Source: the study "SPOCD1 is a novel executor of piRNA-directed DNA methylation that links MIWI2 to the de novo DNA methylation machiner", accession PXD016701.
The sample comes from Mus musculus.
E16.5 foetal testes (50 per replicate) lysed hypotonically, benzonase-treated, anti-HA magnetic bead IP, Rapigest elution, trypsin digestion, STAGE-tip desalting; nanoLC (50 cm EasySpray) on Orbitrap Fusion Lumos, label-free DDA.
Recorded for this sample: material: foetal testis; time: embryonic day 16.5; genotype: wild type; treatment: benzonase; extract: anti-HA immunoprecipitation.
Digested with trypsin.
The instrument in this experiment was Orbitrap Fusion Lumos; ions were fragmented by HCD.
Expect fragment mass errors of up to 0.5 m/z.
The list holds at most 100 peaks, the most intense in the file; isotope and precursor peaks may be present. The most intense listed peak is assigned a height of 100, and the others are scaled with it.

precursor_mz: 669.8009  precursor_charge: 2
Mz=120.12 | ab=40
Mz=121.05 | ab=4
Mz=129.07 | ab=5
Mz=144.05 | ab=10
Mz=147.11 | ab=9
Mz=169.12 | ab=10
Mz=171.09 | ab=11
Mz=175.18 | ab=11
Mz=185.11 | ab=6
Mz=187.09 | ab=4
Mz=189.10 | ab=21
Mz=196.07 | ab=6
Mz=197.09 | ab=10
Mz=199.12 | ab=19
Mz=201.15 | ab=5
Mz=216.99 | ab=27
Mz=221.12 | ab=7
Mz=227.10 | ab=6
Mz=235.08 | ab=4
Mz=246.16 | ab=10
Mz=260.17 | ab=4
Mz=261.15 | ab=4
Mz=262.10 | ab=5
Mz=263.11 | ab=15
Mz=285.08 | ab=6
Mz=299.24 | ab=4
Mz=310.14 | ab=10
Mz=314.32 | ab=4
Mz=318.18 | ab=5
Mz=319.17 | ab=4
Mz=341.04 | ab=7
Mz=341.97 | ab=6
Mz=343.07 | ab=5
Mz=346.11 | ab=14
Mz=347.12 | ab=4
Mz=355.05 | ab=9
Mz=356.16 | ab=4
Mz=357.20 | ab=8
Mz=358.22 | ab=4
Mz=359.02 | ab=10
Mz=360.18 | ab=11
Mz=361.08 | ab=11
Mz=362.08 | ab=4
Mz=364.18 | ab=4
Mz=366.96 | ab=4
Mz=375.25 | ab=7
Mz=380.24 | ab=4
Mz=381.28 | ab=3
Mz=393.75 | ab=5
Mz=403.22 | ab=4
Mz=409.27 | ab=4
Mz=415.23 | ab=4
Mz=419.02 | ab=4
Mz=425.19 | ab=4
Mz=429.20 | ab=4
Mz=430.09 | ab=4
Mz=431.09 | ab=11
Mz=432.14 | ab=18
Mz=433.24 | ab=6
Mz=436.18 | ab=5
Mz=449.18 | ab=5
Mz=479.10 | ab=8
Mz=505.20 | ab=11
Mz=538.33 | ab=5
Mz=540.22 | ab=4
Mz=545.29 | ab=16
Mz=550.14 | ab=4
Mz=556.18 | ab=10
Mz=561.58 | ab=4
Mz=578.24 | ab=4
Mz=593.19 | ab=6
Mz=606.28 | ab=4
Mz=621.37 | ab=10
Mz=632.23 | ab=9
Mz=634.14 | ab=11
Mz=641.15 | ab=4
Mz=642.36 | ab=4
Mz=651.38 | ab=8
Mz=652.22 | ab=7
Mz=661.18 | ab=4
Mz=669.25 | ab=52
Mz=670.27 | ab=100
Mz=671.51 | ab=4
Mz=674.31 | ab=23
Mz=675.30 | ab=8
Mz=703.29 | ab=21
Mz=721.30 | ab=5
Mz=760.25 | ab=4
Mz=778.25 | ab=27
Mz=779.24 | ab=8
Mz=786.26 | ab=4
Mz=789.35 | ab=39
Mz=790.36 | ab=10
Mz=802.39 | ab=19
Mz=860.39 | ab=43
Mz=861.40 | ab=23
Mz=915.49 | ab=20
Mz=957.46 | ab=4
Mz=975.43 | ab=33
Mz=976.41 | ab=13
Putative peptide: DTFDADELWAR
Assignment confidence: 99%
Chemical formula: C59H83N15O21
Calculated mass: 1337.5888 Da
Mass error: -1.2 ppm
Share of listed intensity explained: 36%
Bond coverage: 9 of 10
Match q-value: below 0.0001
Organism: Mus musculus
Residues whose order the peaks leave open: D1-T2
Matched peaks: {"120.12": "imm. F", "175.18": "y1", "189.10": "a2", "199.12": "b2-H2O", "216.99": "b2", "246.16": "y2", "346.11": "b3-H2O", "364.18": "b3", "432.14": "y3", "433.24": "y3 isotope", "479.10": "b4", "545.29": "y4", "550.14": "b5", "674.31": "y5", "675.30": "y5 isotope", "789.35": "y6", "790.36": "y6 isotope", "860.39": "y7", "861.40": "y7 isotope", "975.43": "y8", "976.41": "y8 isotope"}